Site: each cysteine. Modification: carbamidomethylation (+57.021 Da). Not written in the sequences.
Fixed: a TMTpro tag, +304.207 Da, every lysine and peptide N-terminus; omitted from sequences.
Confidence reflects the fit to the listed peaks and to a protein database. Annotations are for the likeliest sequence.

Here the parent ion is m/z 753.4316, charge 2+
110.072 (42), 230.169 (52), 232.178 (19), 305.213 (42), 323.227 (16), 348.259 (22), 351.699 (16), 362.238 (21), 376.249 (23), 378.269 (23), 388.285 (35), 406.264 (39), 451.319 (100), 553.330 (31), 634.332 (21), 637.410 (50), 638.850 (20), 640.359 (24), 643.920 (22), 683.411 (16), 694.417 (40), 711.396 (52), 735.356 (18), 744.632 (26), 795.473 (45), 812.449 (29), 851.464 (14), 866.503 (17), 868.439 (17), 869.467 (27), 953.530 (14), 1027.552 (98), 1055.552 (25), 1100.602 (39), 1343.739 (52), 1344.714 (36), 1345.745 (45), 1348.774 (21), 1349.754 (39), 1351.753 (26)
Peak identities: 451.319 [y1+], 637.410 [y2+], 694.417 [y3+], 795.473 [y4+], 866.503 [y5+], 953.530 [y6+], 1100.602 [y7+], 406.264 [b1+], 553.330 [b2+], 640.359 [b3+], 711.396 [b4+], 812.449 [b5+], 869.467 [b6+], 1055.552 [b7+], 851.464 [b6-H2O+], 378.269 [a1+], 1027.552 [a7+], 305.213 [intact tag]
Likeliest peptide: TFSATGWK (0.99)
Calculated monoisotopic mass: 1504.8535 Da; Precursor error: -3.2 ppm; Backbone bonds with an ion: 7 of 7; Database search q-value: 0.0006; Source protein: Kynurenine--oxoglutarate transaminase 1 (KYAT1, Q16773); Position in protein: 248-255; Residues the ladder does not order: none

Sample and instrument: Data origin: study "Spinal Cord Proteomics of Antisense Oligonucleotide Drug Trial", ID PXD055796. The sample under study is from Homo sapiens. Recorded for this sample: run type: fraction series; material: spinal cord tissue; extract: high-pH reversed-phase peptide fraction; fraction: 25. Digestion: trypsin. Peptides were fragmented with HCD and the spectra were recorded on Orbitrap Astral.